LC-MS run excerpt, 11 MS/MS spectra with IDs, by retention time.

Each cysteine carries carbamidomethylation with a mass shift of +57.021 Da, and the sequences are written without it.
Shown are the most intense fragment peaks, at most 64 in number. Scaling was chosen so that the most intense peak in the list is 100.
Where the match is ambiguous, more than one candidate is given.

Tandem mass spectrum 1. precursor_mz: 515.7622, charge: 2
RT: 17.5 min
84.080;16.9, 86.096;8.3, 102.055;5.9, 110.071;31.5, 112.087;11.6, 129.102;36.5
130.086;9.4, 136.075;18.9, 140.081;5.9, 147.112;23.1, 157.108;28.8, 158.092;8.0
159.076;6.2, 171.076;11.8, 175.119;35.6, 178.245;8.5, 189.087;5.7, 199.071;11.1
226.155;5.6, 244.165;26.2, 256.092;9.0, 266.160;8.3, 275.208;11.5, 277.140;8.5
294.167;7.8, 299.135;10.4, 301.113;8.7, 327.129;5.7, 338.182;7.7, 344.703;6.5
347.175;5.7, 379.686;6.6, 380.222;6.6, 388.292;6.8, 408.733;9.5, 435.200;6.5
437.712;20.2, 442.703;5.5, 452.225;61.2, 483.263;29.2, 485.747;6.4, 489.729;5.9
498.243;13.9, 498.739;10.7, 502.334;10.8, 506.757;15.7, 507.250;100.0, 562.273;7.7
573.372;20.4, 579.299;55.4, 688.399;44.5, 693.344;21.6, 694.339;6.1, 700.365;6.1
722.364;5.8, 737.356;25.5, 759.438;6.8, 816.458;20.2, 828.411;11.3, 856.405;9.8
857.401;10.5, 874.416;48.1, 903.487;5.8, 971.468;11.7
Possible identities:
- RHGLDNYR, almost certain
Modifications: none; Precursor error: -0.6 ppm; Intensity explained: 55%; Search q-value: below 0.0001
Annotated peaks: y1 = 175.119, y2 = 338.182, y3 = 452.225, y6 = 737.356, y7 = 874.416, y7^2 = 437.712, b2 = 294.167, b5 = 579.299, b6 = 693.344, b6^2 = 347.175, b7 = 856.405, y1-18 = 157.108, y1-17 = 158.092, y3-17 = 435.200, b2-17 = 277.140, b5-17 = 562.273, a7 = 828.411, prec-18^2 = 506.757, prec-17^2 = 507.250, immonium L/I = 86.096, immonium H = 110.071, immonium R-17 = 112.087, immonium Y = 136.075, b7 iso1 = 857.401

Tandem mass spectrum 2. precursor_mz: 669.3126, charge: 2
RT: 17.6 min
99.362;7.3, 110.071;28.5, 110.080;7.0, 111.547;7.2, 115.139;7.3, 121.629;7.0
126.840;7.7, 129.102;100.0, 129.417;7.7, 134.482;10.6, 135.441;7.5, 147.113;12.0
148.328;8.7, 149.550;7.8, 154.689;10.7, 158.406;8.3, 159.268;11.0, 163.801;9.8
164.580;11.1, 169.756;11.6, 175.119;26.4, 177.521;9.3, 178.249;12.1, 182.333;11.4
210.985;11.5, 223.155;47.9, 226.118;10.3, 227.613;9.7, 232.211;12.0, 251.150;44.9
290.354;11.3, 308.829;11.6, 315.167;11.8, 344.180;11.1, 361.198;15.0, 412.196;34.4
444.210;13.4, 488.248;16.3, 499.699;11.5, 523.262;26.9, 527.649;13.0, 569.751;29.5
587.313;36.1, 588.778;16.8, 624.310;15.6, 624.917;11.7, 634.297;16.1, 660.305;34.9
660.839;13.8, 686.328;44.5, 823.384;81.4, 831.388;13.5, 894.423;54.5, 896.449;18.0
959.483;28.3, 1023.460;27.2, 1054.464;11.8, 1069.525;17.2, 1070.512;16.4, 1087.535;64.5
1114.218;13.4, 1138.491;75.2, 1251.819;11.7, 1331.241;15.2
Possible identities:
- AKDEAHYNYAR, almost certain
Modifications: none; Precursor error: -4.0 ppm; Intensity explained: 38%; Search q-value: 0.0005
Annotated peaks: y1 = 175.119, y4 = 523.262, y5 = 686.328, y6 = 823.384, y6^2 = 412.196, y7 = 894.423, y8 = 1023.460, y9 = 1138.491, y9^2 = 569.751, b3 = 315.167, b4 = 444.210, b6-18 = 634.297, prec-18^2 = 660.305, immonium H = 110.071

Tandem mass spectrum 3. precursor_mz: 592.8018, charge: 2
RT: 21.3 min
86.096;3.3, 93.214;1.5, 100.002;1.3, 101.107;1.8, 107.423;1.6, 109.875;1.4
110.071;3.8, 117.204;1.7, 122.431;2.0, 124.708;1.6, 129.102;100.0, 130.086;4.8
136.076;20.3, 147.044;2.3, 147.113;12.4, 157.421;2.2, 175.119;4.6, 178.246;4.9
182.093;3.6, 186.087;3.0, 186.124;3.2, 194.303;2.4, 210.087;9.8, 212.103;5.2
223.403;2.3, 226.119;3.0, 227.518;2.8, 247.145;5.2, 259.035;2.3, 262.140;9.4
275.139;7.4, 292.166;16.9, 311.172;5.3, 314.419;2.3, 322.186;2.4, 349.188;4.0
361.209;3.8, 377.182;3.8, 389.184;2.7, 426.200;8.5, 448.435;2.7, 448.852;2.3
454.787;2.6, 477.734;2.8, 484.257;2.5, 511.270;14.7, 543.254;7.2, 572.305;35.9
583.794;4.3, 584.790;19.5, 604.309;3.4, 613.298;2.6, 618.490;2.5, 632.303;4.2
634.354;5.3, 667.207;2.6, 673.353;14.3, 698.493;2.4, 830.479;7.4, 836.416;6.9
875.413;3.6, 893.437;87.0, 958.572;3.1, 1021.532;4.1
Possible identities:
- YKGYTPNVDK, almost certain
Modifications: none; Precursor error: +1.4 ppm; Intensity explained: 71%; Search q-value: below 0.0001
Annotated peaks: y1 = 147.113, y2 = 262.140, y3 = 361.209, y5 = 572.305, y6 = 673.353, y7 = 836.416, y8 = 893.437, y9 = 1021.532, y9^2 = 511.270, b2 = 292.166, b3 = 349.188, b5 = 613.298, y1-18 = 129.102, y1-17 = 130.086, b2-17 = 275.139, prec-18^2 = 583.794, int. KG = 186.124, int. PN = 212.103, int. PNV = 311.172, int. PNVD = 426.200, immonium K = 101.107, immonium Y = 136.076

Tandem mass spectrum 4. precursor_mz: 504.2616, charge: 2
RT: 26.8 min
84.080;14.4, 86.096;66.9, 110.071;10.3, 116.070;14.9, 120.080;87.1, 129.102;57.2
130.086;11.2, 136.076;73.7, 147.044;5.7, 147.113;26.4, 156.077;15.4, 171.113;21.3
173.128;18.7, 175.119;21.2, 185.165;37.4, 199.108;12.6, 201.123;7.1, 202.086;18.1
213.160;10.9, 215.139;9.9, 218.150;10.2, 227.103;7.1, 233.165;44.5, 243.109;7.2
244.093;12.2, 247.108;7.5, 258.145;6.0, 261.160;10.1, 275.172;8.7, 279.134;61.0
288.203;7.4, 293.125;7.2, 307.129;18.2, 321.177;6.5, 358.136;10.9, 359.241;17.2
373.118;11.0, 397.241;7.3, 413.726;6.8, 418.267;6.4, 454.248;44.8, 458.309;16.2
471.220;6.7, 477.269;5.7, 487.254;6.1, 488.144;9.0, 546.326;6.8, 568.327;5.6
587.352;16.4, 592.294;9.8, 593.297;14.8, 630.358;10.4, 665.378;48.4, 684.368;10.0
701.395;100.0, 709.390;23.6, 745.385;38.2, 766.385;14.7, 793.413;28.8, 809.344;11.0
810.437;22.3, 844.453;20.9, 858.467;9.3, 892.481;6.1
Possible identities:
- YEQEVALR, almost certain
Modifications: none; Precursor error: +0.3 ppm; Intensity explained: 19%; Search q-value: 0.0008
Annotated peaks: y1 = 175.119, y2 = 288.203, y3 = 359.241, y4 = 458.309, y5 = 587.352, y7 = 844.453, y7-18^2 = 413.726, immonium L/I = 86.096, immonium Y = 136.076

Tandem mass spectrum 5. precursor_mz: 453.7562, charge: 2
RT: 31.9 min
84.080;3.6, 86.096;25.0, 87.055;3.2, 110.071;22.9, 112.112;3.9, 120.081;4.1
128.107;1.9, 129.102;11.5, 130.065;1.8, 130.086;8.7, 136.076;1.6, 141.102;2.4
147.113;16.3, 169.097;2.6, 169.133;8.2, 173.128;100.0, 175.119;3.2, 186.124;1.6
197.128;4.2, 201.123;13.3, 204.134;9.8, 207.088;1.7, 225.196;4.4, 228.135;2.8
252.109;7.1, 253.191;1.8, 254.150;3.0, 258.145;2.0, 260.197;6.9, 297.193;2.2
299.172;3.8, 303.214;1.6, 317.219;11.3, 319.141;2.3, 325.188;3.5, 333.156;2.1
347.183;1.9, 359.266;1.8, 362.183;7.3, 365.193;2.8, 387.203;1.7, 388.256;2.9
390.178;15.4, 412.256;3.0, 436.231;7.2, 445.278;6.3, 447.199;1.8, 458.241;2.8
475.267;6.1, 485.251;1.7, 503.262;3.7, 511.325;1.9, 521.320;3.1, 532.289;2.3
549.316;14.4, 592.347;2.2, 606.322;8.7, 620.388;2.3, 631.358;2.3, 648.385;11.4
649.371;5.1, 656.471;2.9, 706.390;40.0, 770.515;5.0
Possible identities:
- SLGGFGAIGK, almost certain
Modifications: none; Precursor error: +0.9 ppm; Intensity explained: 59%; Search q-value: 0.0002
Annotated peaks: y1 = 147.113, y2 = 204.134, y3 = 317.219, y4 = 388.256, y5 = 445.278, y6 = 592.347, y7 = 649.371, y7^2 = 325.188, y8 = 706.390, b2 = 201.123, b3 = 258.145, y1-18 = 129.102, y1-17 = 130.086, y2-18 = 186.124, a2 = 173.128, int. LGG = 228.135, int. GAIG = 299.172, int. GGFG = 319.141, int. GFGA = 333.156, immonium K-17 = 84.080, immonium L/I = 86.096, immonium F = 120.081
Likely co-fragmented peptide: HNLALVLK/2 at m/z 454.29, with b2 = 252.109, y2 = 260.197, y3 = 359.266, b3 = 365.193, b4 = 436.231, b5 = 549.316, b6 = 648.385, y6 = 656.471, y7 = 770.515

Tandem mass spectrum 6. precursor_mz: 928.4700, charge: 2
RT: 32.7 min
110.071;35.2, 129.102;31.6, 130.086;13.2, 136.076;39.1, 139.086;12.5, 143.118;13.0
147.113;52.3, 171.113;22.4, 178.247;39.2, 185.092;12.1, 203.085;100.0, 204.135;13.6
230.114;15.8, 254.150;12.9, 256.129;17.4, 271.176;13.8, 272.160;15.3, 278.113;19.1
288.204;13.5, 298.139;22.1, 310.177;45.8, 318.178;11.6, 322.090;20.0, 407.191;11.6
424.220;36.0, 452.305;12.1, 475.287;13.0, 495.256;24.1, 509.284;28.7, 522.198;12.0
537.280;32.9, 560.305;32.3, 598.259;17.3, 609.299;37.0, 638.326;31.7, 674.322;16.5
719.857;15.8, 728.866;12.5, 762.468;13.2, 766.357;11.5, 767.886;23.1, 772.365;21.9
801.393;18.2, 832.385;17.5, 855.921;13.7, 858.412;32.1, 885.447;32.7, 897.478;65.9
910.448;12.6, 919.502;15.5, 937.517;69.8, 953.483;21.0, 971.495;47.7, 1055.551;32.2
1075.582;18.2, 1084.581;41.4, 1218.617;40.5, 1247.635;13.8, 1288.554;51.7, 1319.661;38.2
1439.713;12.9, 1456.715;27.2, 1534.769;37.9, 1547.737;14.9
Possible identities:
- GLTQHTYGILYNANYK, almost certain
Modifications: none; Precursor error: -0.5 ppm; Intensity explained: 55%; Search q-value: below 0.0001
Annotated peaks: y1 = 147.113, y2 = 310.177, y3 = 424.220, y4 = 495.256, y5 = 609.299, y6 = 772.365, y7 = 885.447, y9 = 1055.551, y10 = 1218.617, y11 = 1319.661, y12 = 1456.715, y12^2 = 728.866, b2 = 171.113, b3 = 272.160, b5 = 537.280, b6 = 638.326, b7 = 801.393, b8 = 858.412, b9 = 971.495, b10 = 1084.581, b11 = 1247.635, y1-18 = 129.102, y1-17 = 130.086, y3-17 = 407.191, y12-18^2 = 719.857, b3-18 = 254.150, b9-18 = 953.483, a2 = 143.118, a5 = 509.284, int. TQ = 230.114, int. YN = 278.113, immonium H = 110.071, immonium Y = 136.076

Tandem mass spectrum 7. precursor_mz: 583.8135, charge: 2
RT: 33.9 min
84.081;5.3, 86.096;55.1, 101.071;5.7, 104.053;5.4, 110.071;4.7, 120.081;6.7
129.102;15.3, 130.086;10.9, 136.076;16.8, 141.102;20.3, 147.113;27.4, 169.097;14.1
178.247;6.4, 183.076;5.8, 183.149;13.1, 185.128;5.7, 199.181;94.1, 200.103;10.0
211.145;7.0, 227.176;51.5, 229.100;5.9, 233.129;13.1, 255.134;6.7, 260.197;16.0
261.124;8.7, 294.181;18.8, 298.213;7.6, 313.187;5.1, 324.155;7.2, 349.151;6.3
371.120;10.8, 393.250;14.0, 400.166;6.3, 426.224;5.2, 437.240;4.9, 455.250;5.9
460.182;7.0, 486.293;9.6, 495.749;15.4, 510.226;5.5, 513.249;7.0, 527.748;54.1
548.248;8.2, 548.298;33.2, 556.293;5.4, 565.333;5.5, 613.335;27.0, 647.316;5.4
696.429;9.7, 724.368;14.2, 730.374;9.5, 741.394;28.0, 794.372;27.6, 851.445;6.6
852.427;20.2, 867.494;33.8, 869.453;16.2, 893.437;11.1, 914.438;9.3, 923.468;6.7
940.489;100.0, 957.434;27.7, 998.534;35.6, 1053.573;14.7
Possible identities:
- APMGNLPPELK, almost certain
Modifications: none; Precursor error: -3.5 ppm; Intensity explained: 30%; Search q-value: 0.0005
Annotated peaks: y1 = 147.113, y2 = 260.197, y4 = 486.293, y6 = 696.429, y8 = 867.494, y9 = 998.534, y10^2 = 548.298, b2 = 169.097, y1-18 = 129.102, y1-17 = 130.086, y5-18 = 565.333, a2 = 141.102, int. PPE = 324.155, int. PMGN = 400.166, int. LPPE = 437.240, int. PMGNL = 513.249, immonium K-17 = 84.081, immonium L/I = 86.096, immonium M = 104.053
Likely co-fragmented peptide: LLAQQGYVFK/2 at m/z 583.83, with b2 = 227.176, y2 = 294.181, b3 = 298.213, y3 = 393.250, y5 = 613.335, y6 = 741.394, y7 = 869.453, y8 = 940.489, y9 = 1053.573

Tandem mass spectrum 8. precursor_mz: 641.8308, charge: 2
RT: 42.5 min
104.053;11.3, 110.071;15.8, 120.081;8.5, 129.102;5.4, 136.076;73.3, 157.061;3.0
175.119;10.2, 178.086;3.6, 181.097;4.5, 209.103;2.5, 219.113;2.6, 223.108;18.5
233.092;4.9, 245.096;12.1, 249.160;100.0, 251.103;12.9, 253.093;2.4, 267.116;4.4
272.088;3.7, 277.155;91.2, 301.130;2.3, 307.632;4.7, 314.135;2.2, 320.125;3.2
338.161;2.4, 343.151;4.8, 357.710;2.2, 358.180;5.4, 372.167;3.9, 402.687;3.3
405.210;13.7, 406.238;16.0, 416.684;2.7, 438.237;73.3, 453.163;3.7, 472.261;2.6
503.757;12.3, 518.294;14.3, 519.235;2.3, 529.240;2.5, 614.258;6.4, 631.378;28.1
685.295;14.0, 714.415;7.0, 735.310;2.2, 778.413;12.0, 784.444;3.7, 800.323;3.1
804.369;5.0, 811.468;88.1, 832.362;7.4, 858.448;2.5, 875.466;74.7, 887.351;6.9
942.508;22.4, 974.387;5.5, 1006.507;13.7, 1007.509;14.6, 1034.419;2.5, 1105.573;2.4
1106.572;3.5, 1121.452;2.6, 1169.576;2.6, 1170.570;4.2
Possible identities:
- LYMPM(+15.99)LITER, almost certain
Modifications: oxidation on M5; Precursor error: +0.7 ppm; Intensity explained: 78%; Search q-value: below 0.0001
Annotated peaks: y1 = 175.119, y3 = 405.210, y4 = 518.294, y5 = 631.378, y6 = 778.413, y7 = 875.466, y7^2 = 438.237, y8 = 1006.507, y8^2 = 503.757, y9 = 1169.576, b2 = 277.155, y6-64 = 714.415, y7-64 = 811.468, y7-17 = 858.448, y7-64^2 = 406.238, y8-64 = 942.508, y9-64 = 1105.573, a2 = 249.160, int. PM(+15.99) = 245.096, int. PM(+15.99)L = 358.180, immonium M = 104.053, immonium Y = 136.076, y8 iso1 = 1007.509

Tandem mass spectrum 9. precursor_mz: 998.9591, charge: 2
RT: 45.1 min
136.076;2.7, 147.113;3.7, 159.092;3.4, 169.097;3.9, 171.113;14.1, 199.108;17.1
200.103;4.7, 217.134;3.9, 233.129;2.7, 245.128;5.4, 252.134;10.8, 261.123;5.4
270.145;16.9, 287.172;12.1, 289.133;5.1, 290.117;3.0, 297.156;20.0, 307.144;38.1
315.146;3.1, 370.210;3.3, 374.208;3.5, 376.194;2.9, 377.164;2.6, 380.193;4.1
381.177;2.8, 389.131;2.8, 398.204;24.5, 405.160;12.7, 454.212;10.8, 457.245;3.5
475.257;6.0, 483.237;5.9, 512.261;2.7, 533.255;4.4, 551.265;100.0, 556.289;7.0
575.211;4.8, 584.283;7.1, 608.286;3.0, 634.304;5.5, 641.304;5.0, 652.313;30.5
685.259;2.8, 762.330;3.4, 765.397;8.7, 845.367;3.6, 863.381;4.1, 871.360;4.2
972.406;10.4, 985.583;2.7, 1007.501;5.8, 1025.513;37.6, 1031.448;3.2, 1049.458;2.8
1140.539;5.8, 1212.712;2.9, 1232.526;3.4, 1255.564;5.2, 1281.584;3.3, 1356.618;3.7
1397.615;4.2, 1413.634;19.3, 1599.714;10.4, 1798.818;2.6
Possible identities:
- TPAQWGTDDPYLTPFCK, almost certain
Modifications: only the fixed ones; Precursor error: -0.0 ppm; Intensity explained: 88%; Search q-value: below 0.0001
Annotated peaks: y1 = 147.113, y2 = 307.144, y3 = 454.212, y4 = 551.265, y5 = 652.313, y6 = 765.397, y8 = 1025.513, y9 = 1140.539, y10 = 1255.564, y11 = 1356.618, y12 = 1413.634, y13 = 1599.714, y15 = 1798.818, b2 = 199.108, b3 = 270.145, b4 = 398.204, b5 = 584.283, b6 = 641.304, b9 = 972.406, b11 = 1232.526, y2-18 = 289.133, y2-17 = 290.117, y4-18 = 533.255, y5-18 = 634.304, y8-18 = 1007.501, b3-18 = 252.134, b4-18 = 380.193, b4-17 = 381.177, a2 = 171.113, a4 = 370.210, a5 = 556.289, int. PA = 169.097, int. AQ = 200.103, int. PF-28 = 217.134, int. PY-28 = 233.129, int. PF = 245.128, int. PY = 261.123, int. PAQ = 297.156, int. QW = 315.146, int. PYL = 374.208, int. GTDD = 389.131, int. PFC = 405.160, int. PYLT = 475.257, int. PAQW = 483.237, immonium Y = 136.076, immonium W = 159.092

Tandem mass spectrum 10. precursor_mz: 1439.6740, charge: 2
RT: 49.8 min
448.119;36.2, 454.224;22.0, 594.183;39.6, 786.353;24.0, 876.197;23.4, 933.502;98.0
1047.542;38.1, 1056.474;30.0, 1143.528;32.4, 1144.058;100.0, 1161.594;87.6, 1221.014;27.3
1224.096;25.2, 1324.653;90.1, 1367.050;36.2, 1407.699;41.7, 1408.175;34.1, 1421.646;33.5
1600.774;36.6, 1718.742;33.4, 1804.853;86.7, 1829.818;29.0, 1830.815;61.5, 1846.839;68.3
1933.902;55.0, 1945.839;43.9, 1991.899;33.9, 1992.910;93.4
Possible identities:
- TAAMGNASVAAEGM(+15.99)YLYNNPSALFGVDK, highly likely
Modifications: oxidation on M14; Precursor error: +0.7 ppm; Intensity explained: 45%; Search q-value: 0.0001
Annotated peaks: y9 = 933.502, y10 = 1047.542, y11 = 1161.594, y12 = 1324.653, y14 = 1600.774, y16 = 1804.853, y17 = 1933.902, y23^2 = 1224.096, b19 = 1945.839, b9-17 = 786.353, b12-18 = 1056.474

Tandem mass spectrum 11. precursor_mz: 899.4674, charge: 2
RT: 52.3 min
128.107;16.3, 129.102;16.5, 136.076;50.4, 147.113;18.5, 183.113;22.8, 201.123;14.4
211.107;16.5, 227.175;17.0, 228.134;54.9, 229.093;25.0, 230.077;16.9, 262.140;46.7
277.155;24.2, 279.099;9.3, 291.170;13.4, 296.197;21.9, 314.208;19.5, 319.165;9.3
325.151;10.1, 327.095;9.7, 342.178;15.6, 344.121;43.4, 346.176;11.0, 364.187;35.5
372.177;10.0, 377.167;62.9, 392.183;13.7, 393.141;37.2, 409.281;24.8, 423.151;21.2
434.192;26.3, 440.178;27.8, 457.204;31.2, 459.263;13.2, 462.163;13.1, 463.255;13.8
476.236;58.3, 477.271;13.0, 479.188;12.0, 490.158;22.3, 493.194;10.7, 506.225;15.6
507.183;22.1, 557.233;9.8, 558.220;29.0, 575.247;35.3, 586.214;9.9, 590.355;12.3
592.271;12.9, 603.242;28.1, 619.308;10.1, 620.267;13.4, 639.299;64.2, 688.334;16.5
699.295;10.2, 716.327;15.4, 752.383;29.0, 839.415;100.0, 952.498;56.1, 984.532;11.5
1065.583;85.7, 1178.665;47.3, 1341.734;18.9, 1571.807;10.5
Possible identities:
- LNNDYILISLYVDDK, almost certain
Modifications: none; Precursor error: +0.3 ppm; Intensity explained: 79%; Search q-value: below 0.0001
Annotated peaks: y1 = 147.113, y2 = 262.140, y3 = 377.167, y4 = 476.236, y5 = 639.299, y6 = 752.383, y7 = 839.415, y8 = 952.498, y9 = 1065.583, y10 = 1178.665, y11 = 1341.734, b2 = 228.134, b3 = 342.178, b4 = 457.204, b5 = 620.267, y1-18 = 129.102, b2-17 = 211.107, b3-17 = 325.151, b4-17 = 440.178, b5-17 = 603.242, b6-17 = 716.327, a5 = 592.271, int. IS-18 = 183.113, int. IS = 201.123, int. IL = 227.175, int. NN = 229.093, int. ND = 230.077, int. YI = 277.155, int. DY = 279.099, int. LIS-18 = 296.197, int. LIS = 314.208, int. NND = 344.121, int. SLY-18 = 346.176, int. SLY = 364.187, int. DYI = 392.183, int. NDY = 393.141, int. SLYV = 463.255, int. ISLY = 477.271, int. YVDD = 493.194, int. NDYI = 506.225, int. NNDY = 507.183, immonium Y = 136.076

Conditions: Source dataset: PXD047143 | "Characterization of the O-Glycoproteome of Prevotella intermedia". Origin (species): Prevotella intermedia ATCC 25611 = DSM 20706. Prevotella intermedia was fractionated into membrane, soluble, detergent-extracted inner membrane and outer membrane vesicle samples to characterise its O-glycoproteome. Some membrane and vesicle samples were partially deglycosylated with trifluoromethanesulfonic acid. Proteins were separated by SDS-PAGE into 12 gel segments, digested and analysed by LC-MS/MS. The sample: strain: ATCC 25611. Enzymatic digestion was performed using trypsin. Run on Orbitrap Fusion Lumos.